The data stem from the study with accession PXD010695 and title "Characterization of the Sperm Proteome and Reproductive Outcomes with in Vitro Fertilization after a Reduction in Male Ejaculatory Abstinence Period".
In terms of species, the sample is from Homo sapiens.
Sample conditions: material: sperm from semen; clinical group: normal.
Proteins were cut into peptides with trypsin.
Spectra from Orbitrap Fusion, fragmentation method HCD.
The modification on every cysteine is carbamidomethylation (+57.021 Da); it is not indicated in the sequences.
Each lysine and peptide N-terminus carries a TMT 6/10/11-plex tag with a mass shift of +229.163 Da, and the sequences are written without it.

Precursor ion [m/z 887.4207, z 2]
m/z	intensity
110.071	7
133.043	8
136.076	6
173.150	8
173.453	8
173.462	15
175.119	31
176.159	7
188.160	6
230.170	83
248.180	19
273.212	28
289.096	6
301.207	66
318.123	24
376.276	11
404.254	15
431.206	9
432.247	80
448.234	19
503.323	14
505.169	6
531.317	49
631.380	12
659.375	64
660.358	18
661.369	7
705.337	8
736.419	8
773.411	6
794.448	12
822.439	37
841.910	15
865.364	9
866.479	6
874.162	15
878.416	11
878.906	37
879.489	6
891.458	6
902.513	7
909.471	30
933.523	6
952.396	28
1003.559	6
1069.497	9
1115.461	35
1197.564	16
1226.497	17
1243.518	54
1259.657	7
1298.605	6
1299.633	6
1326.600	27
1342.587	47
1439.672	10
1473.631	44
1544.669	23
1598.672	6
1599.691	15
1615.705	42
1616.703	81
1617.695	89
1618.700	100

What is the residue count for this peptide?
Number of residues: 12.

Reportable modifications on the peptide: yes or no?
Modifications to report: none.

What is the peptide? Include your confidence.
#1 AMVQYSCQELCR: near certain, 99%

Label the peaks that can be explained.
133.043 is imm(C(cam)), 136.076 is imm(Y), 175.119 is y1, 230.170 is tag ion, 273.212 is a1, 289.096 is int(CQ), 301.207 is b1, 318.123 is y2-NH3, 404.254 is a2, 431.206 is y3-NH3, 432.247 is b2, 448.234 is y3, 503.323 is a3, 505.169 is int(SCQE), 531.317 is b3, 631.380 is a4, 659.375 is b4, 705.337 is y5, 794.448 is a5, 822.439 is b5, 865.364 is y6, 878.416 is prec-H2O^2, 878.906 is prec-NH3^2, 891.458 is b6-H2O, 909.471 is b6, 952.396 is y7, 1069.497 is b7, 1115.461 is y8, 1197.564 is b8, 1226.497 is y9-NH3, 1243.518 is y9, 1298.605 is a9, 1326.600 is b9, 1342.587 is y10, 1473.631 is y11

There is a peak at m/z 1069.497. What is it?
The ion observed at m/z 1069.497 is b7. It represents the first 7 residues (AMVQYSC), charge 1+.

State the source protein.
Maestro heat-like repeat-containing protein family member 7 (MROH7, Q68CQ1), residues 951 to 962.

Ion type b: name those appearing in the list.
b1, b2, b3, b4, b5, b6, b7, b8 and b9.